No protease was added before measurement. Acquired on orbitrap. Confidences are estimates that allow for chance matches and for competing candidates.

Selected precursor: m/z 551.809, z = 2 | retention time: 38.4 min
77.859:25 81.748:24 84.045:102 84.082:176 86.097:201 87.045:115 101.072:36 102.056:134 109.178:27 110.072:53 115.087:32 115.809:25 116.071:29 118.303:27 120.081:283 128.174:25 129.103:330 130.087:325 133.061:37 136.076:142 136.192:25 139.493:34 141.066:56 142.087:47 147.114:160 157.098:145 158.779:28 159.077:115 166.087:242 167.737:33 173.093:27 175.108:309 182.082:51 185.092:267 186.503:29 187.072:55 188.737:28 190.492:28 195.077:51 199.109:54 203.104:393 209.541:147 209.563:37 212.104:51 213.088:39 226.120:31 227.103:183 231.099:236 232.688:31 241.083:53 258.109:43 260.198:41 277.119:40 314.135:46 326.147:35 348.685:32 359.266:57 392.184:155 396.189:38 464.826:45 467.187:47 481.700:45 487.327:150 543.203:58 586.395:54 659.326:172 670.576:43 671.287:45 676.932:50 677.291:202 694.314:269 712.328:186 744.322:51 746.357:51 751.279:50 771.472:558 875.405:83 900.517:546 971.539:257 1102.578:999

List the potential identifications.
TTEGQVQVLK
Match probability: 99%
Alternatives: none close

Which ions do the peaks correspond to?
E-H2O immonium at 84.05; K-NH3 immonium at 84.08; L/I immonium at 86.10; Q immonium at 101.07; E immonium at 102.06; y1-H2O+ at 129.10; y1-NH3+ at 130.09; y1+ at 147.11; a2+ at 175.11; b2-H2O+ at 185.09; b2+ at 203.10; y2+ at 260.20; b3-H2O+ at 314.14; y3+ at 359.27; y4+ at 487.33; y5+ at 586.40; y7+ at 771.47; y8+ at 900.52

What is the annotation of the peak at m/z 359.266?
Ion: y3+. m/z: 359.266. Corresponds to the last 3 residues (VLK), charge 1+.

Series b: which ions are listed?
b2.

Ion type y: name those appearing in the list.
y1, y2, y3, y4, y5, y7 and y8.